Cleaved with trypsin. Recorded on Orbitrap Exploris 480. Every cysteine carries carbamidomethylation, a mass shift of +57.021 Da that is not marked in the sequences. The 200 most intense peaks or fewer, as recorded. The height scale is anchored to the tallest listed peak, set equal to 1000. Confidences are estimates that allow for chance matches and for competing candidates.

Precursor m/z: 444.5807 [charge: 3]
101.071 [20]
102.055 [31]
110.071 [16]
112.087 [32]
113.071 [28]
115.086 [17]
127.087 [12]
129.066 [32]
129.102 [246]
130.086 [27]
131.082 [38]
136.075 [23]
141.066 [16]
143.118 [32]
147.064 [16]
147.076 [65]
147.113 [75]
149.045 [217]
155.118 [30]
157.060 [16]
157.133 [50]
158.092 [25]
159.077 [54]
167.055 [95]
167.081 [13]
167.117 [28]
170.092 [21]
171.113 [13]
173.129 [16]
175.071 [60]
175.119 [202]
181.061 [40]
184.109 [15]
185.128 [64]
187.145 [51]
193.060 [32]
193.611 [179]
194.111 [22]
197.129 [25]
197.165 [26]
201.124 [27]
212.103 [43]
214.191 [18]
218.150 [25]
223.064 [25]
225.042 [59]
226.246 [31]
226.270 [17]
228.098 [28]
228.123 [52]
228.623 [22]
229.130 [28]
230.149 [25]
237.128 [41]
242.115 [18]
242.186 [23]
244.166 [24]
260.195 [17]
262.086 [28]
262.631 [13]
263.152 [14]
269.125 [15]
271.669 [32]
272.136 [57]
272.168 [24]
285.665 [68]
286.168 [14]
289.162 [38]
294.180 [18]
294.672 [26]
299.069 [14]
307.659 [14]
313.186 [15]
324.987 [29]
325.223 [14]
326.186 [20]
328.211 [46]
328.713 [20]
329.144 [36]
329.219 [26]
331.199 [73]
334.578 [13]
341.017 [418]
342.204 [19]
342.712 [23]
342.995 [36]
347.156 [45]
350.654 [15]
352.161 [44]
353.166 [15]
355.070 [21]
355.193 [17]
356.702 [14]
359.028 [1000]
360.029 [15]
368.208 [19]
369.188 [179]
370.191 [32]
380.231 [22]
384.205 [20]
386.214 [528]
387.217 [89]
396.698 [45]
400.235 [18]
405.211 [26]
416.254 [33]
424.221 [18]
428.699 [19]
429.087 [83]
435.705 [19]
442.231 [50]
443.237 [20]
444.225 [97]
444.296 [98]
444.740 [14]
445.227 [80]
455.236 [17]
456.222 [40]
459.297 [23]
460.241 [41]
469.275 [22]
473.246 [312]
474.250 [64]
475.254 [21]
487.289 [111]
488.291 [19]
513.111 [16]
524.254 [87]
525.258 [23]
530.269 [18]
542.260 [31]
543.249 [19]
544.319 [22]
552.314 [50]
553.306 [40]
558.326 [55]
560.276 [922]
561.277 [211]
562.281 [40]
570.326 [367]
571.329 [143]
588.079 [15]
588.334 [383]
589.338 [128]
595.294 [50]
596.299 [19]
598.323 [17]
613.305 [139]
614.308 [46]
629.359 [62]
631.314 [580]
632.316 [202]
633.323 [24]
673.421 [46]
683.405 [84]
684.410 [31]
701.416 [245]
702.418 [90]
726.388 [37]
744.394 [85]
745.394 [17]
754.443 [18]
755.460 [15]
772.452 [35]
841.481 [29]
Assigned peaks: 175.119 [y1] | 289.162 [y2] | 386.214 [y3] | 193.611 [y3(2+)] | 473.246 [y4] | 237.128 [y4(2+)] | 560.276 [y5] | 631.314 [y6] | 744.394 [y7] | 242.186 [b2] | 329.219 [b3] | 416.254 [b4] | 487.289 [b5] | 588.334 [b6] | 294.672 [b6(2+)] | 701.416 [b7] | 772.452 [b8] | 158.092 [y1-NH3] | 272.136 [y2-NH3] | 369.188 [y3-NH3] | 455.236 [y4-H2O] | 456.222 [y4-NH3] | 228.123 [y4-H2O(2+)] | 542.260 [y5-H2O] | 543.249 [y5-NH3] | 613.305 [y6-H2O] | 726.388 [y7-H2O] | 469.275 [b5-H2O] | 570.326 [b6-H2O] | 285.665 [b6-H2O(2+)] | 683.405 [b7-H2O] | 342.204 [b7-H2O(2+)] | 754.443 [b8-H2O] | 841.481 [b9-H2O] | 214.191 [a2] | 673.421 [a7] | 131.082 [int(SA-CO)] | 141.066 [int(SA-H2O)] | 147.076 [int(SS-CO)] | 157.060 [int(SS-H2O)] | 157.133 [int(LA-CO)] | 159.077 [int(SA)] | 173.129 [int(LS-CO)] | 175.071 [int(SS)] | 184.109 [int(PN-CO)] | 185.128 [int(LA)] | 201.124 [int(LS)] | 212.103 [int(PN)] | 347.156 [int(SSAT)] | 112.087 [imm R-NH3] | 194.111 [y3(2+) 13C] | 228.623 [y4-H2O(2+) 13C] | 286.168 [b6-H2O(2+) 13C] | 370.191 [y3-NH3 13C] | 387.217 [y3 13C] | 474.250 [y4 13C] | 475.254 [y4 13C2] | 488.291 [b5 13C] | 561.277 [y5 13C] | 562.281 [y5 13C2] | 571.329 [b6-H2O 13C] | 589.338 [b6 13C] | 614.308 [y6-H2O 13C] | 632.316 [y6 13C] | 633.323 [y6 13C2] | 684.410 [b7-H2O 13C] | 702.418 [b7 13C] | 745.394 [y7 13C]
Candidates, best first:
1. KLSSATLASSPNR (99%)
Calculated monoisotopic mass: 1330.7205 Da | Bonds covered: 11 of 12 | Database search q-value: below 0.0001 | Observed mass: 1330.720 Da | Order taken from the database: K1-L2